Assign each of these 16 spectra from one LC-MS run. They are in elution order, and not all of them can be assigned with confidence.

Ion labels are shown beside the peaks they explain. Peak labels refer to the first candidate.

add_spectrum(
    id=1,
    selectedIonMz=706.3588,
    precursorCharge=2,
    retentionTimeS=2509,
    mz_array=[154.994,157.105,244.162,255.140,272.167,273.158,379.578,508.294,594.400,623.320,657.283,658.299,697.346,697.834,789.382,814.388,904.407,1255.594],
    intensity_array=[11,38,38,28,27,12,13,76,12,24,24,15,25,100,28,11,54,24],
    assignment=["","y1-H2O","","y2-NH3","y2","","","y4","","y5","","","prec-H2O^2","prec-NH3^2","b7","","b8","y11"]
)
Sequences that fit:
* RPYSAVDDVHPR: 90%
Monoisotopic mass: 1410.7004 Da | Backbone bonds with an ion: 4 of 11 | Residues the ladder does not order: P2-D7, V9-H10, P11-R12

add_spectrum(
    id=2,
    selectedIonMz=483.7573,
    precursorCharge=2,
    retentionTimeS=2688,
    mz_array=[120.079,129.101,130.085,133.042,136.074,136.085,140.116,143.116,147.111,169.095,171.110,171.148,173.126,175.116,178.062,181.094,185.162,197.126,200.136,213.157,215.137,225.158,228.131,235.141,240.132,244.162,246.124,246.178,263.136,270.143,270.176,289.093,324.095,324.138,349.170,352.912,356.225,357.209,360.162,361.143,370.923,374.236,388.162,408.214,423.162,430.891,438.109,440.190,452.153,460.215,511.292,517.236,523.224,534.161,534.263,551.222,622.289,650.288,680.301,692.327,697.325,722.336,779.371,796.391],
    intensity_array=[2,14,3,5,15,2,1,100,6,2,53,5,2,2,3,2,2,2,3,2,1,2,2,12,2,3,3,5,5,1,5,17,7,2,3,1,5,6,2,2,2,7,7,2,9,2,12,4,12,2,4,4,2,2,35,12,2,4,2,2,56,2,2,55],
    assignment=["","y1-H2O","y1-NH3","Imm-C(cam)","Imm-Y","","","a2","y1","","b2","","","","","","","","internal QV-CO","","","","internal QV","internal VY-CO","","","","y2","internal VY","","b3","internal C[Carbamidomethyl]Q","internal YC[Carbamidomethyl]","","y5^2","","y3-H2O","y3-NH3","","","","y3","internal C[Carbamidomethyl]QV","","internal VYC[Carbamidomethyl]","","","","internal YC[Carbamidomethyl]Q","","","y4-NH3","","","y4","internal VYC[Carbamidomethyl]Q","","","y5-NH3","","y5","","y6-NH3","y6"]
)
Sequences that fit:
* AVVYC[Carbamidomethyl]QVK: 99%
Monoisotopic mass: 965.5004 Da | Backbone bonds with an ion: 6 of 7 | Residues the ladder does not order: A1-V2

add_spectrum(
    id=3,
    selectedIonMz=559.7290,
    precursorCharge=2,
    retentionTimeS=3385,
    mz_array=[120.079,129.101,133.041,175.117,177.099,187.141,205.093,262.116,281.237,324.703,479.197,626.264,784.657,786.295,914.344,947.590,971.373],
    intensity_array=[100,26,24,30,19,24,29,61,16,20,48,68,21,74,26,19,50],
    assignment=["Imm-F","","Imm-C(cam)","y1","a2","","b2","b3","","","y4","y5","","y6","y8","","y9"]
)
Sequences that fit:
* FGGAC[Carbamidomethyl]FSC[Carbamidomethyl]GR: 99%
Monoisotopic mass: 1117.4433 Da | Backbone bonds with an ion: 7 of 9 | Residues the ladder does not order: S7-G9

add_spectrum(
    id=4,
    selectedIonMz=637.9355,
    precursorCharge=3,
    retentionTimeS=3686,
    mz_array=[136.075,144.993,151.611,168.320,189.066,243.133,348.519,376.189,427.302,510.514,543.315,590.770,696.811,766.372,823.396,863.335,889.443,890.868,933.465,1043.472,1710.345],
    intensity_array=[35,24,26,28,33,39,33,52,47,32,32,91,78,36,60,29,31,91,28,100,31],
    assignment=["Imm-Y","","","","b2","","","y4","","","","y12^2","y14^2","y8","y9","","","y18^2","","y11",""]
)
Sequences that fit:
* MGSEDPDHGYGGGYLSGGR: 80%
* MGSEDPDHGYGGGYISGGR: 10%
The I/L forms fit the peaks equally well.

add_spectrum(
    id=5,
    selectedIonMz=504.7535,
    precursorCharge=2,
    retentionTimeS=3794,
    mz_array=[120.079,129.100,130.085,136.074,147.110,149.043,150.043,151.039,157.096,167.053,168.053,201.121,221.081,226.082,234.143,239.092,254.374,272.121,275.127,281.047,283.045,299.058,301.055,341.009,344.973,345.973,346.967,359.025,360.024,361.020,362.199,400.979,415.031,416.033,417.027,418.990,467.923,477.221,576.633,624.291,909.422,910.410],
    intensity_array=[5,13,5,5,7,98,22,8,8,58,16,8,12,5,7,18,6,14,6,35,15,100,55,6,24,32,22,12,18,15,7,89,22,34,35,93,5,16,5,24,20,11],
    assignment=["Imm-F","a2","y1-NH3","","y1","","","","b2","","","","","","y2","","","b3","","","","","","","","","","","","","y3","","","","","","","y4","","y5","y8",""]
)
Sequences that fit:
* VGDIFDQSK: 90%
Monoisotopic mass: 1007.4924 Da | Backbone bonds with an ion: 8 of 8 | Residues the ladder does not order: none

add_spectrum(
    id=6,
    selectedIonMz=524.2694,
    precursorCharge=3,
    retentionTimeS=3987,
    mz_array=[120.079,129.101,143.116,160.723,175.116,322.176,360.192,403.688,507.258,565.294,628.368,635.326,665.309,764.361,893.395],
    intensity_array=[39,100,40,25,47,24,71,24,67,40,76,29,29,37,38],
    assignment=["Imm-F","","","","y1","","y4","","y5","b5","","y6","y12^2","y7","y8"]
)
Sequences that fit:
* KLDAHLEEQFGAGR: 90%
Monoisotopic mass: 1569.7900 Da | Backbone bonds with an ion: 8 of 13 | Residues the ladder does not order: K1-L2, D3-H5, G11-G13

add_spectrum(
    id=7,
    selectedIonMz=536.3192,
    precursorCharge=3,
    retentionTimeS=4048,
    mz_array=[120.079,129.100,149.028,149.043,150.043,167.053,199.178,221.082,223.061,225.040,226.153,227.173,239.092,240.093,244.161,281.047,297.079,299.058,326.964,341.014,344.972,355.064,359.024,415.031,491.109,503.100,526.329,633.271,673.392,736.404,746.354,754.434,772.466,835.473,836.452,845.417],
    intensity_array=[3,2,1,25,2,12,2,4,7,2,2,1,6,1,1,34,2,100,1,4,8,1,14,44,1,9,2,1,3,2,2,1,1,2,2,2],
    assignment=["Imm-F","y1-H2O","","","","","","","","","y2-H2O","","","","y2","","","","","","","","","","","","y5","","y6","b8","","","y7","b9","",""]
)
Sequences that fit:
* TPLRPGGGVVFGPKPK: 90%
Monoisotopic mass: 1605.9355 Da | Backbone bonds with an ion: 5 of 15 | Residues the ladder does not order: T1-G8, G12-K14, P15-K16

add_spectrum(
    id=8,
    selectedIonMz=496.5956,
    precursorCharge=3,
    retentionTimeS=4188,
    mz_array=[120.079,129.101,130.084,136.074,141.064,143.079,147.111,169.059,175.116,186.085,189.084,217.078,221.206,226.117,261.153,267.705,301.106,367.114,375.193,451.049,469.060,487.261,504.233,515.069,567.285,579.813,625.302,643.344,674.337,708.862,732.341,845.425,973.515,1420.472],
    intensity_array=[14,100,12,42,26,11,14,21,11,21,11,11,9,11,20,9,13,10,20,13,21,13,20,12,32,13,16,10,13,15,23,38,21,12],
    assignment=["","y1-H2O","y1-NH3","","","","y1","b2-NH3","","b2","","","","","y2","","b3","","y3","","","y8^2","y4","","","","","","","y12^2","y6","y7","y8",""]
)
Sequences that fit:
* ANDTIKLDLENNK: 95%
Monoisotopic mass: 1486.7627 Da | Backbone bonds with an ion: 10 of 12 | Residues the ladder does not order: T4-I5, D8-L9

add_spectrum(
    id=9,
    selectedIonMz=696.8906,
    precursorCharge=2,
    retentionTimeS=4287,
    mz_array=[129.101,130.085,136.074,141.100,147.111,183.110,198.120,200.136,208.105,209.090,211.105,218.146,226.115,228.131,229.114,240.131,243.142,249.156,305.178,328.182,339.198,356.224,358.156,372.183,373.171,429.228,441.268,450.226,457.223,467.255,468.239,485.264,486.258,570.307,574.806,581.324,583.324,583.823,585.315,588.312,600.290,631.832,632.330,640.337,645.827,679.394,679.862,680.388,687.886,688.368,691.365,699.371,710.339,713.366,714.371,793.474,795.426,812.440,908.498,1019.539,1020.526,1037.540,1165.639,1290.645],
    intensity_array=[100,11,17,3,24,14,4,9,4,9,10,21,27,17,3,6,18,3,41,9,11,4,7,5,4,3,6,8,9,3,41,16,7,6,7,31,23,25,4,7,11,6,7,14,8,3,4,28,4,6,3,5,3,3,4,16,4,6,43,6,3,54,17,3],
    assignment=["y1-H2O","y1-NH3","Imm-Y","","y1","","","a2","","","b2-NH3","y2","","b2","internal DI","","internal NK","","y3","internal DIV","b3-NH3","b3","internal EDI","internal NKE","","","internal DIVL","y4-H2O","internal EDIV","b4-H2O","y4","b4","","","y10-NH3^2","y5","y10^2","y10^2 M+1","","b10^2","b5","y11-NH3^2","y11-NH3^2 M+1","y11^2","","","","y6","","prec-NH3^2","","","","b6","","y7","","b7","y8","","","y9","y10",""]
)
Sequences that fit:
* LNKEDIVLYSAK: 50%
* LNKEDLVLYSAK: 50%
The I/L forms fit the peaks equally well.

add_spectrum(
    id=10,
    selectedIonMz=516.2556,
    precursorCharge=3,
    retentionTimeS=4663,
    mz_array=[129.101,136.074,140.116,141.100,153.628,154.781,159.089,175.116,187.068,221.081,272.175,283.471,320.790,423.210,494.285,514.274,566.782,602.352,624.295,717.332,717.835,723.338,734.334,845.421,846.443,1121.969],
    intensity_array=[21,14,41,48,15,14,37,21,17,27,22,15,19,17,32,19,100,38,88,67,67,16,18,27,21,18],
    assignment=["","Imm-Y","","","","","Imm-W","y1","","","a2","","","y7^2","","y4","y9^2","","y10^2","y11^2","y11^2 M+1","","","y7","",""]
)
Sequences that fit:
* IWDMRPYAPQNR: 99%
Monoisotopic mass: 1545.7511 Da | Backbone bonds with an ion: 6 of 11 | Residues the ladder does not order: M4-R5, P6-A8, P9-N11

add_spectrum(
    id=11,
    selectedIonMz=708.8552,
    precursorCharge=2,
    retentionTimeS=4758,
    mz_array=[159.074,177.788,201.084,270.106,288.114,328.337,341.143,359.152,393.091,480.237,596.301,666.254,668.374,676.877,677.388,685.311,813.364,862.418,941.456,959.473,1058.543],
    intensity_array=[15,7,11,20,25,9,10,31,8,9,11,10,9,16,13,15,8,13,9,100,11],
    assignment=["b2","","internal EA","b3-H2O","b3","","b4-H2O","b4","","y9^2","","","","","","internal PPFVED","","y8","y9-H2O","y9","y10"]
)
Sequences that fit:
* ASEAVPPFVEDGAK: 90%
Monoisotopic mass: 1415.6933 Da | Backbone bonds with an ion: 5 of 13 | Residues the ladder does not order: A1-S2, P7-K14

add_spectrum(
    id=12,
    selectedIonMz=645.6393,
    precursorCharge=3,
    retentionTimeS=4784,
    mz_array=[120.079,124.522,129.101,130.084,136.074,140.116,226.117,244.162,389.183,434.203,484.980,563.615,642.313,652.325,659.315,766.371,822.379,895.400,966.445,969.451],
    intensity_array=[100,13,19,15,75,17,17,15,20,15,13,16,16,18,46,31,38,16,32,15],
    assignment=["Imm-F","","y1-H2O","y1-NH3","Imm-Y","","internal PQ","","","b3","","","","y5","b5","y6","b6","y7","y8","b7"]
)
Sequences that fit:
* NYRPQYFAENFEQTK: 90%
Monoisotopic mass: 1933.8959 Da | Backbone bonds with an ion: 7 of 14 | Residues the ladder does not order: N1-R3, P4-Q5, F11-K15

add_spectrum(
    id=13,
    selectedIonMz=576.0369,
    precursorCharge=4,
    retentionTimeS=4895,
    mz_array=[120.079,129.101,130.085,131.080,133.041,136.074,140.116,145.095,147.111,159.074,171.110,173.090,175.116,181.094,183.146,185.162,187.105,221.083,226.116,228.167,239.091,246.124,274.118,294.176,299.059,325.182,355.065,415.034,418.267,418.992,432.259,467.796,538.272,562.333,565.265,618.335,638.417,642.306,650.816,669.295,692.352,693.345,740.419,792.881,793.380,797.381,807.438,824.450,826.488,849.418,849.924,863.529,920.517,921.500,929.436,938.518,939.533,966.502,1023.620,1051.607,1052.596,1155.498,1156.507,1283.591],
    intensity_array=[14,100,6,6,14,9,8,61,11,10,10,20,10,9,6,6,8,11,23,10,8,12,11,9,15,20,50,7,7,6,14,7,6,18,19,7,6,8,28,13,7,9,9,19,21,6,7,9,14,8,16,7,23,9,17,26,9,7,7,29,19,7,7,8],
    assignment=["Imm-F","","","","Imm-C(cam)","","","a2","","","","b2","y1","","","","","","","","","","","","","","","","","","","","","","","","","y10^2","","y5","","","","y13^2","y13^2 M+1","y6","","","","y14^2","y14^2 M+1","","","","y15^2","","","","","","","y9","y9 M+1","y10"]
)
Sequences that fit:
* TASALC[Carbamidomethyl]LTTVKNEDKMEFSR: 90%
Monoisotopic mass: 2300.1141 Da | Backbone bonds with an ion: 9 of 19 | Residues the ladder does not order: T1-A2, S3-L5, T8-V10, N12-D14, M16-S19

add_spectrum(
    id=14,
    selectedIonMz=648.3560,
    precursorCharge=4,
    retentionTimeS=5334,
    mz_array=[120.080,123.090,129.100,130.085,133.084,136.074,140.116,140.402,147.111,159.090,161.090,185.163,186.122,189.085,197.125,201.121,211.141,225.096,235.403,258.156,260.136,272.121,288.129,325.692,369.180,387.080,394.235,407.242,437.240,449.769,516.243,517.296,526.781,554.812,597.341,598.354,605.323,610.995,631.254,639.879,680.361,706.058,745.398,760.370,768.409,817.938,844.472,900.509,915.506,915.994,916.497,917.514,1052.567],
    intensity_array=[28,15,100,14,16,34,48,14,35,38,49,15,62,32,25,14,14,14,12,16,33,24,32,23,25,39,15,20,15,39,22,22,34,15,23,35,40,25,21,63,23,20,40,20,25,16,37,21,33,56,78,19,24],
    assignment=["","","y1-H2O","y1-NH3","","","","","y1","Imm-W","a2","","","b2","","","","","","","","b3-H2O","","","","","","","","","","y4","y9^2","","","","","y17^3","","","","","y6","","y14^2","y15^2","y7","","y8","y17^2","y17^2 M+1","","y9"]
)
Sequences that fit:
* TSTWVGKPVVQNAAVHAVVEEQLK: 90%
Monoisotopic mass: 2589.3915 Da | Backbone bonds with an ion: 10 of 23 | Residues the ladder does not order: T1-S2, T3-K7, P8-V9, Q11-V15, V19-E20, E21-L23

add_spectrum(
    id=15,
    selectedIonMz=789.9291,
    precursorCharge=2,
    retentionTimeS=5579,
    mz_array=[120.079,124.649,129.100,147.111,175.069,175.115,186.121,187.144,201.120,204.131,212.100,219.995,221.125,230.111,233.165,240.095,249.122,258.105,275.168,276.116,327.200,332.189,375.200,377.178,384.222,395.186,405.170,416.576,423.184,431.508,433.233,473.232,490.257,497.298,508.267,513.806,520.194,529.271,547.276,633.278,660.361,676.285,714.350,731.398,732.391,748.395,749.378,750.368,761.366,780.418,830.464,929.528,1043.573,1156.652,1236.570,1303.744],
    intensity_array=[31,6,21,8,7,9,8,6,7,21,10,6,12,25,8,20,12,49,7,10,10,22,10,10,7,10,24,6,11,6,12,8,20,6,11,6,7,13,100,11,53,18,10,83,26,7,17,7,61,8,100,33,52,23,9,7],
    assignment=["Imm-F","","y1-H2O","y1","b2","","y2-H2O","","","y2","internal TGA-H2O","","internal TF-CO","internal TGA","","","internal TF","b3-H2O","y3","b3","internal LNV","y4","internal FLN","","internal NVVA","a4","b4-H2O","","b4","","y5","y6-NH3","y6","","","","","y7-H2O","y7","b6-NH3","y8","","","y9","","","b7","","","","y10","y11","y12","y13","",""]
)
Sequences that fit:
* SSTFLNVVAIGGTGAGK: 99%
Monoisotopic mass: 1577.8413 Da | Backbone bonds with an ion: 15 of 16 | Residues the ladder does not order: none

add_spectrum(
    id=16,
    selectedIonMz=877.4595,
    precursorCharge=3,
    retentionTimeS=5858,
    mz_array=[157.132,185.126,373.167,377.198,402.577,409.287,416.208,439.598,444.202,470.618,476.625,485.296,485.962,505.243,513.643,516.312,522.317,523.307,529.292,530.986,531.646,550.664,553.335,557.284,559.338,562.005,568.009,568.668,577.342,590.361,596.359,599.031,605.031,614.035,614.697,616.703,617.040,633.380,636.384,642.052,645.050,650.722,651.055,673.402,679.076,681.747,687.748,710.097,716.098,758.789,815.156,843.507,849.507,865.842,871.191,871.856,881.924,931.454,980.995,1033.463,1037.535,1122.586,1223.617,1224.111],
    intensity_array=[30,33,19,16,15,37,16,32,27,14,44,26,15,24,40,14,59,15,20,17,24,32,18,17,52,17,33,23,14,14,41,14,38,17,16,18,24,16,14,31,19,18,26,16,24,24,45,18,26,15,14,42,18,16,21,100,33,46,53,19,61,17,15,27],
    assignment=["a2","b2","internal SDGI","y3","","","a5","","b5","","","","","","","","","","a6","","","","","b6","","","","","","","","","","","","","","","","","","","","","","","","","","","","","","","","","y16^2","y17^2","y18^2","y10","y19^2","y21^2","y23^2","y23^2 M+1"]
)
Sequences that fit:
* IASDGIIVVSMEILRPQSTDGATEK: 90%
Monoisotopic mass: 2629.3633 Da | Backbone bonds with an ion: 9 of 24 | Residues the ladder does not order: I1-A2, S3-D4, S10-R15, P16-A22, T23-K25

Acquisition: The study identifies Nicotiana benthamiana proteins that bind RNA fragments or signal sequences involved in selective small-RNA accumulation. RNA baits were used to trap interacting proteins, which were then identified by LC-MS/MS. The sample: organism: Nicotiana benthamiana. Enzyme used for proteolysis: trypsin. Acquisition details: instrument Orbitrap Exploris 480, fragmentation HCD.